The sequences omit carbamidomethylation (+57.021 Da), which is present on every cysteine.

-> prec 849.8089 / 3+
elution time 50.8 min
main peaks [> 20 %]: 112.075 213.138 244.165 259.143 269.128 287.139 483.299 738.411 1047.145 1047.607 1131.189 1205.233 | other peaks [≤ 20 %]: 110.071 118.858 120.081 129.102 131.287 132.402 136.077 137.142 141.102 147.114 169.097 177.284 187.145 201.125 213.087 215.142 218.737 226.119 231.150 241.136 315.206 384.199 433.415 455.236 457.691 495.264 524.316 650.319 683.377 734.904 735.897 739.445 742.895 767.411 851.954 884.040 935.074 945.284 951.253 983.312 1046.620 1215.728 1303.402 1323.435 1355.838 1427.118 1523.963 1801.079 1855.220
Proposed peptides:
- [Acetyl]-PFPAPQTPGRLQPAPVIPSAPAAPK, 90%
Formula: C119H187N31O31
Calculated mass: 2546.4009 Da
Explained intensity: 50%
Bonds covered: 11 of 24
Source protein: Disintegrin and metalloproteinase domain-containing protein 17 (ADAM17, P78536)
Species: Homo sapiens
Neutral mass: 2546.405 Da
Order not fixed by the main ion series: P1-F2, P5-T7, P8-Q12, P13-A14, P15-I17, P18-A20, P21-A22
Marked peaks: y1 = 147.11 | y2 = 244.17 | y3 = 315.21 | y5 = 483.30 | y8 = 738.41 | y11 = 1047.61 | y11^2 = 524.32 | y13 = 1215.73 | y18^2 = 884.04 | b2 = 287.14 | b3 = 384.20 | b4 = 455.24 | y1-H2O = 129.10 | b2-H2O = 269.13 | a1 = 112.08 | a2 = 259.14 | int PA-CO = 141.10 | int PA = 169.10 | int PQ = 226.12 | imm. F = 120.08

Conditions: The origin of the sample is Homo sapiens. Digestion protease: trypsin. How were the ions fragmented? By HCD.